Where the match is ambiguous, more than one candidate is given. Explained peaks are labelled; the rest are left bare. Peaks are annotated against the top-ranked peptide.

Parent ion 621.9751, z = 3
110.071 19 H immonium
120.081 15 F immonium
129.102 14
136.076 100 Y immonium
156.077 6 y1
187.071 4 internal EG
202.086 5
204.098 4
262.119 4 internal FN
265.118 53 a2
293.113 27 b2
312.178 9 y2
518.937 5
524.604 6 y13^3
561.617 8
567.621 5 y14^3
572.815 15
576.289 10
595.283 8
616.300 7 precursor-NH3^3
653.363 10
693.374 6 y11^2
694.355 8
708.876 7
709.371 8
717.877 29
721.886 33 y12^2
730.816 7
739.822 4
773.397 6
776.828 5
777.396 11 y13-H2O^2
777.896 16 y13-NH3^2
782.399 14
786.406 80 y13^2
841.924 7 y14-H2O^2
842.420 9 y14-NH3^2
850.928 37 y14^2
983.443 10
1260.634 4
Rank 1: YEEGSNKRLFNVDRH
Conf.: 90%
Modifications: none | Calculated monoisotopic mass: 1862.9024 Da | Error: +0.6 ppm | Intensity explained: 71% | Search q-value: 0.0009 | Protein match: Proteasome subunit alpha type-3 (PSMA3, P25788) | Residues: 59-73 | Measured neutral mass: 1862.903 Da | Residues the ladder does not order: S5-D13

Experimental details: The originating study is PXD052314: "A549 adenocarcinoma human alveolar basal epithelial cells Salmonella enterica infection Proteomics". The study covers Escherichia coli and Homo sapiens. Sample details: strain: A549; material: cells. Data were acquired on peptides that had not been treated with a protease. Mass spectrometer: Orbitrap Exploris 480. Fragmentation method: HCD.